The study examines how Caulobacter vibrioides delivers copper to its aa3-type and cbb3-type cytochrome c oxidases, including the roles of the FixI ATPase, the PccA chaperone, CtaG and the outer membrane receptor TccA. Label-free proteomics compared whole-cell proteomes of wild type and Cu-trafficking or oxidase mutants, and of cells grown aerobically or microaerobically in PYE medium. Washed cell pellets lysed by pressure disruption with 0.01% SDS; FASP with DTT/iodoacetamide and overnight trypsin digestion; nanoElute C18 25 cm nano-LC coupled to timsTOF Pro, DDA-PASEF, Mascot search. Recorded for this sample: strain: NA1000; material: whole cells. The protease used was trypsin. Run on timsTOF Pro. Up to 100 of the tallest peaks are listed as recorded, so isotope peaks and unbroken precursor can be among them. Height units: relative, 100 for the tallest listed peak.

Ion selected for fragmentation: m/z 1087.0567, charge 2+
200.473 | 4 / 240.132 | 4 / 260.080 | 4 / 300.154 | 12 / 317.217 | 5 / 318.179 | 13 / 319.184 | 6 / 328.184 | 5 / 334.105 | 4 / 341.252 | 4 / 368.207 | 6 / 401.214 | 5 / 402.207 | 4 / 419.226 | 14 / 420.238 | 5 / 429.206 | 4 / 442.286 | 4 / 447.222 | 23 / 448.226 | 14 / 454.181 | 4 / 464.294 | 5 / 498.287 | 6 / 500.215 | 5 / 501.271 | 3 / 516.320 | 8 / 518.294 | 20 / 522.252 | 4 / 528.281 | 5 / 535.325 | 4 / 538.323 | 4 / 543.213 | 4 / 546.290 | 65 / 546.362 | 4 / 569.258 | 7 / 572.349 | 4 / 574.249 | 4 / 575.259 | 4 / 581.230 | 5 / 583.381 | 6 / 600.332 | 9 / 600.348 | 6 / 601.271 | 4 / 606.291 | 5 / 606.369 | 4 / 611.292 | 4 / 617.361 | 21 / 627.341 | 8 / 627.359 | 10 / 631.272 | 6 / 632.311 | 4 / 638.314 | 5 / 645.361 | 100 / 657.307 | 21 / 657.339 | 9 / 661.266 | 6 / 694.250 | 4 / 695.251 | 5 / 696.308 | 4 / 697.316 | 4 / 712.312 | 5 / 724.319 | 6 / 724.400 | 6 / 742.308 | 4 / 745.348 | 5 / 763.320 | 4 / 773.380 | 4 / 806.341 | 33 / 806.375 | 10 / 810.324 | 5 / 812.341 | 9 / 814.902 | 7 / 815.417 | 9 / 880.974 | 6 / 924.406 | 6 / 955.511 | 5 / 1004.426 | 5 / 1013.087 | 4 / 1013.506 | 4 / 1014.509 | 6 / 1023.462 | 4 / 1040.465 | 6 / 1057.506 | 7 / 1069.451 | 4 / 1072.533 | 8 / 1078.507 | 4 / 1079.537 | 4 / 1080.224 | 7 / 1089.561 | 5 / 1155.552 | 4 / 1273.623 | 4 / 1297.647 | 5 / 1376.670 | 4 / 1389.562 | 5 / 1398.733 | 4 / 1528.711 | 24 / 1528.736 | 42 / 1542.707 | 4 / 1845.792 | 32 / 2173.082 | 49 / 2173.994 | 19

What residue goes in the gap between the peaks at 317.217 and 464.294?
For a gap of 147.077, the match is phenylalanine (F), with residue mass 147.068.

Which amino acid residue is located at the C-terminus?
K, that is, lysine.

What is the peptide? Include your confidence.
1) EVAFVVPTGNFGDAYAAFVAK, probability 0.99

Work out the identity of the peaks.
{"300.154": "b3", "317.217": "y3", "318.179": "int VAF", "319.184": "int VAF isotope", "419.226": "a4", "429.206": "b4-H2O", "447.222": "b4", "448.226": "b4 isotope", "464.294": "y4", "518.294": "y5-NH3", "528.281": "b5-H2O", "535.325": "y5", "546.290": "b5", "606.369": "y6", "617.361": "a6", "627.359": "b6-H2O", "645.361": "b6", "657.307": "y13-NH3 2+", "724.400": "b7-H2O", "1013.506": "y20-H2O 2+", "1014.509": "b10", "1273.623": "y12", "1528.736": "y15", "2173.082": "parent"}

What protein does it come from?
Threonine synthase (CCNA_03510, A0A0H3CCG0), residues 247 to 267.